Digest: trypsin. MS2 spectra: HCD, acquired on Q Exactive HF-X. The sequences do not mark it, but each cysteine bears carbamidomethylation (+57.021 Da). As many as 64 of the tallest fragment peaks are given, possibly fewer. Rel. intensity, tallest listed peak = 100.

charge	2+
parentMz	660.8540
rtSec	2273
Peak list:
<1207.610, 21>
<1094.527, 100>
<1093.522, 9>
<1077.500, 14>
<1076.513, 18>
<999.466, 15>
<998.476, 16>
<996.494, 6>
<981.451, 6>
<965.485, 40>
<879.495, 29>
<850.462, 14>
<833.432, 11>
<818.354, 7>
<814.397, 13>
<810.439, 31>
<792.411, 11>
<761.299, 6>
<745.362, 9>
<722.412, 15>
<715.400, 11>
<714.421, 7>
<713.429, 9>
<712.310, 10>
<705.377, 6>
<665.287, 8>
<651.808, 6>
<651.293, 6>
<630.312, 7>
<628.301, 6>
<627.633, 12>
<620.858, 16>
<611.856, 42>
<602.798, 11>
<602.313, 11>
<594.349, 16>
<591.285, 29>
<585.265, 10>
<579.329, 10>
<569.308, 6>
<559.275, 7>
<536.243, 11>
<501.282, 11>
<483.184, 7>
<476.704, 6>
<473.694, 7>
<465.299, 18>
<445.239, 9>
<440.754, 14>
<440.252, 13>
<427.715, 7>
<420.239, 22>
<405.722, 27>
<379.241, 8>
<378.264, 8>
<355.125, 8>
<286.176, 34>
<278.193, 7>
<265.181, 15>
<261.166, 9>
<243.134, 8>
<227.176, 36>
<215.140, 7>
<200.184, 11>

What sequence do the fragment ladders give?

For the precursor at m/z 660.8540 in charge state 2+, the neutral mass is 1319.693 Da.

Take water plus a proton (19.018) as the start and read the y series from the C-terminus:
y ion 265.181: +246.163 = an unresolved gap
y ion 378.264: +113.083 = L/I
y ion 465.299: +87.035 = S
y ion 594.349: +129.050 = E
y ion 722.412: +128.063 = Q
y ion 850.462: +128.050 = Q
y ion 965.485: +115.023 = D
y ion 1094.527: +129.042 = E
y ion 1207.610: +113.083 = L/I
Remainder from the last y ion to MH+: 113.09 = L/I

The steps fix LLEDQQESL[246.163], where a mass stands for residues that they leave open. Leu and Ile weigh the same, so both are written L.

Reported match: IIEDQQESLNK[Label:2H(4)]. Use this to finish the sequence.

246.163 = NK[Label:2H(4)] (calculated 246.163)
Total: 1319.687 Da calculated, 1319.693 Da from the precursor.

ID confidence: very high
What each peak is: 265.181 -> y2 +NK[Label:2H(4)]; 378.264 -> y3 +L; 465.299 -> y4 +S; 594.349 -> y5 +E; 722.412 -> y6 +Q; 850.462 -> y7 +Q; 965.485 -> y8 +D; 1094.527 -> y9 +E; 1207.610 -> y10 +I; 227.176 -> b2 +II; 705.377 -> y6-NH3; 833.432 -> y7-NH3; 1076.513 -> y9-H2O; 1077.500 -> y9-NH3